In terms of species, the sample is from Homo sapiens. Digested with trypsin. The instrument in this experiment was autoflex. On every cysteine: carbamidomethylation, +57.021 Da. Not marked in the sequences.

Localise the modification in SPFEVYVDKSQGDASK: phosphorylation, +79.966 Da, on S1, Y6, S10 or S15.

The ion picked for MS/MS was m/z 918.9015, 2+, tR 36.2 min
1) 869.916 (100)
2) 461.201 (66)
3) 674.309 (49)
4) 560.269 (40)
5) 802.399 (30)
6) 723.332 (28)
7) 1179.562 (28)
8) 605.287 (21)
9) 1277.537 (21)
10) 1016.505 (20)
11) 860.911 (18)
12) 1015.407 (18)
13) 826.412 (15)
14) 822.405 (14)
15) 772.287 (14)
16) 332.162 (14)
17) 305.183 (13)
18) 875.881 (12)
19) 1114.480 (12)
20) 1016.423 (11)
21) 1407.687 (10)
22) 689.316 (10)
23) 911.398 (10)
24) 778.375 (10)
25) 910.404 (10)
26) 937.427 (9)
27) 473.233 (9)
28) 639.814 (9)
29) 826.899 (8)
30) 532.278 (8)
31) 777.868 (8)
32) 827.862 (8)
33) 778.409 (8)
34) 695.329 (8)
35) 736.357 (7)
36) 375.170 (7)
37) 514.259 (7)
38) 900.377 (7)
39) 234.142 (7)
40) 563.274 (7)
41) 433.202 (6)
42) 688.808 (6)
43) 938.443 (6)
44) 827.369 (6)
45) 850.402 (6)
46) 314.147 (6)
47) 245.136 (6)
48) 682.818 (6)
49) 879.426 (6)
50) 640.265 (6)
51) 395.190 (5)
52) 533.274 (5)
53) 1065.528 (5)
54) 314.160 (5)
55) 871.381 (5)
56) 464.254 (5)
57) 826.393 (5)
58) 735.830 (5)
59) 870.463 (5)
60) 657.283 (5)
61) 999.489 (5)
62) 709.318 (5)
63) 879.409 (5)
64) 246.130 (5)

Assigned site S10: SPFEVYVDKS[Phospho]QGDASK. b6 at 723.332, b7 at 822.405 and y9 at 1015.407 can be explained by S10 but not by Y6. Evidence: y2 at 234.142, y3 at 305.183 and y6 at 605.287. Fits S10. Does not fit S15. When tested against b4 at 461.201, b5 at 560.269 and b6 at 723.332, the placement at S10 holds and the placement at S1 does not.

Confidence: 0.99
Peak identities: {"y2": 234.142, "y3": 305.183, "b3-H2O": 314.147, "b3": 332.162, "b4": 461.201, "a5": 532.278, "b9++": 533.274, "b5": 560.269, "y6": 605.287, "y12-H3PO4++": 639.814, "y7-H3PO4": 674.309, "y12++": 688.808, "y12++ 13C": 689.316, "b12++": 709.318, "b6": 723.332, "y7": 772.287, "y14-H3PO4++": 777.868, "y14-H3PO4++ 13C": 778.375, "y8-H3PO4": 802.399, "b7": 822.405, "y15-H3PO4++": 826.393, "y15-H3PO4++ 13C": 826.899, "parent-H3PO4++": 869.916, "y8": 900.377, "parent-NH3++": 910.404, "b8": 937.427, "y9": 1015.407, "y10-H3PO4": 1016.505, "b9": 1065.528, "y10": 1114.480, "y11-H3PO4": 1179.562, "y11": 1277.537, "y13-H3PO4": 1407.687}